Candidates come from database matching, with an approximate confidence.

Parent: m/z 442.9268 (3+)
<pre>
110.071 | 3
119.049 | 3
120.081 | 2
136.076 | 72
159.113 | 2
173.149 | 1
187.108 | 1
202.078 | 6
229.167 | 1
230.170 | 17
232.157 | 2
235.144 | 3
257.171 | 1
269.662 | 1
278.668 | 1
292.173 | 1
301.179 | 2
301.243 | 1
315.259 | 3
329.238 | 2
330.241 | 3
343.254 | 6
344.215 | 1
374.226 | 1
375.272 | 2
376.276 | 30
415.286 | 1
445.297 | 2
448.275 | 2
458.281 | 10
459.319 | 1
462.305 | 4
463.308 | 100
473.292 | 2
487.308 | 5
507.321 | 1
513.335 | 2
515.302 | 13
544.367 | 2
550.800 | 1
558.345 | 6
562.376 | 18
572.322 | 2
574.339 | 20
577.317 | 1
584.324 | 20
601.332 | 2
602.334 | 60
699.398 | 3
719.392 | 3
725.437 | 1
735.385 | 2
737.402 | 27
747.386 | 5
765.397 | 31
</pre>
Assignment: (tmt)-IN(deam)GSYVSK(tmt) - 0.99
PTMs: a TMT 6/10/11-plex tag on the N-terminus, deamidation on N2 and a TMT 6/10/11-plex tag on K8; Molecular formula: C54[13C]8H101N11[15N]2O18; Calculated monoisotopic mass: 1325.7597 Da; Error: -0.8 ppm; Residues the ladder does not order: none
Interpreted peaks: y2 at 463.308 | imm(Y) at 136.076 | b4 at 602.334 | b5 at 765.397 | y1 at 376.276 | a5 at 737.402 | a4 at 574.339 | b4-H2O at 584.324 | y3 at 562.376 | tag ion at 230.170 | b3 at 515.302 | b2 at 458.281 | b1 at 343.254 | b5-H2O at 747.386 | a3 at 487.308 | a1 at 315.259 | y3-H2O at 544.367 | y2-H2O at 445.297 | y2++ at 232.157 | internal VS-CO at 159.113 | internal VS at 187.108 | y4 at 725.437

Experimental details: The material is from Chryseobacterium sp. P567. Recorded for this sample: strain: WX1; material: cells; time: 24 h; medium: doxycycline degradation medium. Proteins were proteolysed with trypsin. The spectra come from Orbitrap Exploris 480, and fragmentation was by HCD.